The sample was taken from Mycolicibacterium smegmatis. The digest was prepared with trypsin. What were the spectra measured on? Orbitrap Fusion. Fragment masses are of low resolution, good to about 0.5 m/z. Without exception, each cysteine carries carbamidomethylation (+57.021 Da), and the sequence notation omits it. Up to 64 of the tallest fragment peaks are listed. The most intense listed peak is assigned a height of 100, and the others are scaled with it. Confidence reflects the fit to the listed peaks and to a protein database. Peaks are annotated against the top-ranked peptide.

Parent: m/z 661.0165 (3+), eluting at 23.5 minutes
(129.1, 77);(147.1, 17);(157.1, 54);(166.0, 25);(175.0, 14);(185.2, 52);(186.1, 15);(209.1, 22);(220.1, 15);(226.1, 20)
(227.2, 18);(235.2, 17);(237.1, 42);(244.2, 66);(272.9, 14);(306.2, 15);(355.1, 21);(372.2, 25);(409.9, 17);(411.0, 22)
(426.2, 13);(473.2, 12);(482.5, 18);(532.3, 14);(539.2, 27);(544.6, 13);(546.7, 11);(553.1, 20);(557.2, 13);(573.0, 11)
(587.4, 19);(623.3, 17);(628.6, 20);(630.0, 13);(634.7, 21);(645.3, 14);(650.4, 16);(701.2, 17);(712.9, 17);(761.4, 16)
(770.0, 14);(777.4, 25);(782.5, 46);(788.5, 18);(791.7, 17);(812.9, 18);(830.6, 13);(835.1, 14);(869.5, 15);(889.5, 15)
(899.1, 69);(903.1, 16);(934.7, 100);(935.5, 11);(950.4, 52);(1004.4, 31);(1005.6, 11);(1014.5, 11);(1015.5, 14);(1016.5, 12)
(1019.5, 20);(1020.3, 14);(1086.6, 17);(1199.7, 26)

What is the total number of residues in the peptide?
It contains 18 residues.

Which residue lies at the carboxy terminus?
Lysine (K)

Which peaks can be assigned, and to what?
y(1) +K 147.1
y(2) +P 244.2
y(7) 782.5
y(14)^2 770.0
y(16)^2 +EE 899.1
y(17)^2 +A 934.7
b(2) +IA 185.2
b(9) 1014.5
b(11) +GK 1199.7
b(14)^2 +PEQ 777.4
b(15)^2 +A 812.9
b(16)^2 +L 869.5
y(1)-H2O 129.1
y(2)-H2O 226.1
a(2) 157.1

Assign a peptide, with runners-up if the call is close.
IAEETARNEGKPEQALPK [secure]

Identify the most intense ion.
The ion observed at m/z 934.7 is y(17)^2. It represents the last 17 residues (AEETARNEGKPEQALPK), charge 2+.